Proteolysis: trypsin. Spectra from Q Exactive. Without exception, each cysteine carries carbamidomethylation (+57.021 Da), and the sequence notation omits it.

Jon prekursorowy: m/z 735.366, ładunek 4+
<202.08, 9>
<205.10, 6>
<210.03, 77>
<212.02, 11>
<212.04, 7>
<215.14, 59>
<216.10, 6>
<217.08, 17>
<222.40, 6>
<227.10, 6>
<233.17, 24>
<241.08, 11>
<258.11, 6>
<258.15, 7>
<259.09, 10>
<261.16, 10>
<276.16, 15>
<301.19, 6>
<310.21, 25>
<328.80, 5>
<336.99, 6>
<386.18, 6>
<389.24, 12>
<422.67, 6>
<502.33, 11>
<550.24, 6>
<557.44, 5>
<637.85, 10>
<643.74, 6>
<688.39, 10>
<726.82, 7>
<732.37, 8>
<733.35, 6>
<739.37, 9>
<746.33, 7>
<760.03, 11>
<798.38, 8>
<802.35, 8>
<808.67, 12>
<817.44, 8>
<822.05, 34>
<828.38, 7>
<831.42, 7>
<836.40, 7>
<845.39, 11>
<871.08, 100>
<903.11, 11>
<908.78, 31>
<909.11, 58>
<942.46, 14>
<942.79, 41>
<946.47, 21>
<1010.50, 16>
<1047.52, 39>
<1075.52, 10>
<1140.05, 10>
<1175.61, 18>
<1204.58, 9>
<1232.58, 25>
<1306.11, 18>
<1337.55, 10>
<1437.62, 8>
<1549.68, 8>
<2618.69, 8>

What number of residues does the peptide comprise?
Residue count: 25.

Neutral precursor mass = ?
2937.435 Da, the result of (m/z minus 1.00728) times 4.

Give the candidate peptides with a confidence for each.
{"ITIFGEEETKEEEEVKTEEGEILEK": 0.99}

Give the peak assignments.
mz,ion
276.16,y2 +EK
389.24,y3 +L
502.33,y4 +I
688.39,y6 +GE
817.44,y7 +E
946.47,y8 +E
1047.52,y9 +T
1175.61,y10 +K
637.85,y11++ +V
831.42,y14++ +EEE
1010.50,y17++ +TKE
760.03,y19+++ +EE
1232.58,y21++ +GE
822.05,y21+++
1306.11,y22++ +F
871.08,y22+++
908.78,y23+++ +I
942.46,y24+++ +T
215.14,b2 +IT
258.15,y2-H2O
310.21,b3-H2O
205.10,int. FG
233.17,int. IF-CO
241.08,int. EE-H2O
259.09,int. EE
261.16,int. IF
942.79,y24+++ isotope

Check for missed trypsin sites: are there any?
Yes; the enzyme missed 2, after K10 and K16.

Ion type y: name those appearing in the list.
y2, y3, y4, y6, y7, y8, y9, y10, y11, y14, y17, y19, y21, y22, y23 and y24.

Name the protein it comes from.
(thale cress) hypothetical protein (AT9943_LOCUS4842, A0A7G2E388), residues 314 to 338 (other genes whose proteins hold it: 5).

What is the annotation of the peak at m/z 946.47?
m/z 946.47 = y8; the last 8 residues (EEGEILEK), charge 1+.